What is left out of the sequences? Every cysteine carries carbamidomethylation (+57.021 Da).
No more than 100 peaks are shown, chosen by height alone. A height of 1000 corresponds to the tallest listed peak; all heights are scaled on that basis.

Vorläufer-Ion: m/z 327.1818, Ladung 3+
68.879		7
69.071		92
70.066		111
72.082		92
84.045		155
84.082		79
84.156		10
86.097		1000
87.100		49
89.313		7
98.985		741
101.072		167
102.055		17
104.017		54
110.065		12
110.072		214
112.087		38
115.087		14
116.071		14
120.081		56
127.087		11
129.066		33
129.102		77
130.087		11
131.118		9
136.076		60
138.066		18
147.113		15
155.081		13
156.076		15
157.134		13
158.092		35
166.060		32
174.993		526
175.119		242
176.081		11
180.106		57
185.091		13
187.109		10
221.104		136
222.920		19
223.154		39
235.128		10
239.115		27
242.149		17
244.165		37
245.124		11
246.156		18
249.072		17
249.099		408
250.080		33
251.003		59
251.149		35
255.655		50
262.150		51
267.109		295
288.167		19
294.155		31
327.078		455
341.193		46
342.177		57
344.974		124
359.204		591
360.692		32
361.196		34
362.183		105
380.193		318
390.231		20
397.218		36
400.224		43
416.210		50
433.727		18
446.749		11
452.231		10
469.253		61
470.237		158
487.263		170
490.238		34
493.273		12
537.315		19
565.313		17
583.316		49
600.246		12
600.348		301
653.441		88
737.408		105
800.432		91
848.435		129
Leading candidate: IEHIQPSR
Conf.: 0.99
PTMs: none | Backbone bonds with an ion: 7 of 7 | Residues whose order the peaks leave open: none
Assignments:
  175.119 y1
  262.150 y2
  359.204 y3
  180.106 y3^2
  487.263 y4
  600.348 y5
  737.408 y6
  433.727 y7^2
  380.193 b3
  493.273 b4
  158.092 y1-NH3
  245.124 y2-NH3
  341.193 y3-H2O
  342.177 y3-NH3
  469.253 y4-H2O
  470.237 y4-NH3
  235.128 y4-H2O^2
  583.316 y5-NH3
  360.692 y6-NH3^2
  848.435 y7-H2O
  362.183 b3-H2O
  185.091 int. PS
  223.154 int. HI-CO
  239.115 int. EH-CO
  242.149 int. IQ
  249.099 int. EH-H2O
  251.149 int. HI
  267.109 int. EH
  70.066 imm P
  84.045 imm E-H2O
  86.097 imm L/I
  101.072 imm Q
  102.055 imm E
  110.072 imm H
  112.087 imm R-NH3
  87.100 imm L/I iso1

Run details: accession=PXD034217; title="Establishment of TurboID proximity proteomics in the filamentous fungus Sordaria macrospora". Species sampled: Sordaria macrospora. The study establishes TurboID-based proximity labeling (BioID) in the filamentous fungus Sordaria macrospora, using the STRIPAK complex interactor SCI1 as bait. Four biological replicates of a deletion strain complemented with SCI1-TurboID and four of a control strain expressing free TurboID were biotin-boosted, and biotinylated proteins were affinity-enriched and quantified label-free. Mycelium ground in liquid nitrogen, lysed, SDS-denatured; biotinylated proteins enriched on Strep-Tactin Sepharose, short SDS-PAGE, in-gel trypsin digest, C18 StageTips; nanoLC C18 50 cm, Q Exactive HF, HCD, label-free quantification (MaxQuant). Experimental condition: material: mycelium; medium: Sordaria Westergaard's medium with 50 nM biotin and 40 mg/L arginine; time: 4 days growth; treatment: biotin boost 10 µM, 30 min; extract: biotin affinity purification (Strep-Tactin). Digestion: trypsin. Recorded on Q Exactive HF. Fragment peaks have been charge-reduced to 1+ wherever their charge could be determined.